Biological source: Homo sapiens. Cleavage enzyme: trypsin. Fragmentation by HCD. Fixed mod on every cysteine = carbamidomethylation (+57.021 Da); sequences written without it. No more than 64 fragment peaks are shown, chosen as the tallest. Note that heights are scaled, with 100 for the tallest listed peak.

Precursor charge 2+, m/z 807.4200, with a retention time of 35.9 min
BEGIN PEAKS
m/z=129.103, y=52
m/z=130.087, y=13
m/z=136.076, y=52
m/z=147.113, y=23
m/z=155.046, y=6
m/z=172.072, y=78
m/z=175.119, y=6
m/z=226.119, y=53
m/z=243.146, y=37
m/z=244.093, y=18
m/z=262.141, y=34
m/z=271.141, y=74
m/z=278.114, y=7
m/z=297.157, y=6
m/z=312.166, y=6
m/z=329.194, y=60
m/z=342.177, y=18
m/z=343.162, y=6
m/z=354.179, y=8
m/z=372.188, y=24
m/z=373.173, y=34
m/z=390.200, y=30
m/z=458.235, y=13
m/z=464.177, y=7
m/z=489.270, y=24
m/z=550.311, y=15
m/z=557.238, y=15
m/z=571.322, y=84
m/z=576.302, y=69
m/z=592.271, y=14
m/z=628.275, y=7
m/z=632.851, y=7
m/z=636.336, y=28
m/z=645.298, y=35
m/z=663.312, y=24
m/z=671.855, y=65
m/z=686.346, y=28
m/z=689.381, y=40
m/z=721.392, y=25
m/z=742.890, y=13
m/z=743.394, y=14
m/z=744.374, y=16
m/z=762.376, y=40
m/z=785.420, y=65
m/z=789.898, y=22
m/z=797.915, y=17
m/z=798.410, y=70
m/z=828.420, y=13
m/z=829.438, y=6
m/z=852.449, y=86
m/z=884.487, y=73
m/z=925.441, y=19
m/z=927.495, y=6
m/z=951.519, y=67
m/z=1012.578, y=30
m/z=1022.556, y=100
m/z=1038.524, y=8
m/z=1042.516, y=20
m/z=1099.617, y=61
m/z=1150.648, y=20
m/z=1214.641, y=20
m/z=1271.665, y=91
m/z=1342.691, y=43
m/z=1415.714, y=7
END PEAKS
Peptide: EGYNKAVYISVQDK
Probability: 0.90
Modifications: none | Mass error: +9.8 ppm | Matched intensity: 48% | Bonds covered: 12 of 13 | Source protein: Protein PBDC1 (PBDC1, Q9BVG4) | Location: 152-165
Fragment assignments:
m/z 147.11: y1
m/z 262.14: y2
m/z 390.20: y3
m/z 489.27: y4
m/z 576.30: y5
m/z 689.38: y6
m/z 852.45: y7
m/z 951.52: y8
m/z 1022.56: y9
m/z 1150.65: y10
m/z 632.85: y11^2
m/z 742.89: y13^2
m/z 464.18: b4
m/z 592.27: b5
m/z 663.31: b6
m/z 762.38: b7
m/z 925.44: b8
m/z 1038.52: b9
m/z 129.10: y1-18
m/z 130.09: y1-17
m/z 372.19: y3-18
m/z 373.17: y3-17
m/z 645.30: b6-18
m/z 744.37: b7-18
m/z 798.41: prec-18^2
m/z 243.15: int. NK
m/z 244.09: int. QD
m/z 278.11: int. YN
m/z 343.16: int. VQD
m/z 136.08: Imm-Y
m/z 743.39: y13^2 isotope